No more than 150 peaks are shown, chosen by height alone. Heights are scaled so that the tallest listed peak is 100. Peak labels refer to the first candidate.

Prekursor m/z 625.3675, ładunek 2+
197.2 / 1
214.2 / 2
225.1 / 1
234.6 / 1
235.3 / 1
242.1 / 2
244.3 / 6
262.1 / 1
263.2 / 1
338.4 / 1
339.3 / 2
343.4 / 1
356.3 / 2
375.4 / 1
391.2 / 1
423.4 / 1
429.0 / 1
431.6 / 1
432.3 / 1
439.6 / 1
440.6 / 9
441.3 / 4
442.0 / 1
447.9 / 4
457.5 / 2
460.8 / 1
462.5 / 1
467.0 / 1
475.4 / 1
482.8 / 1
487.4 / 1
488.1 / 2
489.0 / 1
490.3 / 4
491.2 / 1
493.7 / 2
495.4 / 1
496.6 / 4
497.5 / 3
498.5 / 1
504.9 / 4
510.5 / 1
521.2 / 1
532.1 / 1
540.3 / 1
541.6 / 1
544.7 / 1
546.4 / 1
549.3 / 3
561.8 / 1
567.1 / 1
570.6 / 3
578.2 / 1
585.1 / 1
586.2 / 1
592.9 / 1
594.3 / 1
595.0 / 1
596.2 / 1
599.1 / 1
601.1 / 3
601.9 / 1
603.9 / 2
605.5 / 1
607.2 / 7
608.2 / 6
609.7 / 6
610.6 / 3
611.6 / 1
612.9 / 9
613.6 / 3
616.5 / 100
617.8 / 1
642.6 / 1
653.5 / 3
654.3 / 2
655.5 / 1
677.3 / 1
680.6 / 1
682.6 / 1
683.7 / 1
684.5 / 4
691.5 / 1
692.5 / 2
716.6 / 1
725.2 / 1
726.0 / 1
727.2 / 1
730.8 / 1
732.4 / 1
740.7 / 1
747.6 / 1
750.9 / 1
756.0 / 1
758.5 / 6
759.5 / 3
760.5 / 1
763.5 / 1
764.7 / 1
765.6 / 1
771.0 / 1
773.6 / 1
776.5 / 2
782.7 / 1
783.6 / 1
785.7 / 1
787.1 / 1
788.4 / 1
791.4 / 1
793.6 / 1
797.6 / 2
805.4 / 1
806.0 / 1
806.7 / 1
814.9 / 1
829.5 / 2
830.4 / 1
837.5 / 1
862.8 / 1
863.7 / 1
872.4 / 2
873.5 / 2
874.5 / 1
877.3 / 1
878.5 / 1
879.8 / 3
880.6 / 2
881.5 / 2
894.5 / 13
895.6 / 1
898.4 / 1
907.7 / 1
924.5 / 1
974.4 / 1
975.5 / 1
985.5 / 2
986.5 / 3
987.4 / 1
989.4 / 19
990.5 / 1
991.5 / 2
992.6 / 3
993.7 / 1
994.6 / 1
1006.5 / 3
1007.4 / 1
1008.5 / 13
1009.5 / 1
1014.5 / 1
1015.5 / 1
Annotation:
| m/z | ion |
|---|---|
| 242.1 | b2 |
| 244.3 | y2 |
| 447.9 | y8++ |
| 457.5 | y4 |
| 504.9 | y9++ |
| 549.3 | b5-NH3 |
| 570.6 | y5 |
| 616.5 | p-H2O++ |
| 684.5 | y6 |
| 776.5 | b7-NH3 |
| 894.5 | y8 |
| 895.6 | y8 iso1 |
| 989.4 | b9-NH3 |
| 990.5 | b9-NH3 iso1 |
| 991.5 | y9-NH3 |
| 1006.5 | b9 |
| 1007.4 | b9 iso1 |
| 1008.5 | y9 |
| 1009.5 | y9 iso1 |
Peptide candidates:
- QINPINLNVPK: 99%
Chemical formula: C56H96N16O16
Calculated mass: 1248.7190 Da
Bond coverage: 6 of 10
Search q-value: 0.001
Measured neutral mass: 1248.720 Da
Order not fixed by the main ion series: Q1-I2, P4-I5, N8-V9, P10-K11

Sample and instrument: Species listed for the study: Bathymodiolus thermophilus and Bathymodiolus azoricus. Proteins were proteolysed with trypsin. Expect fragment mass errors of up to 0.5 m/z.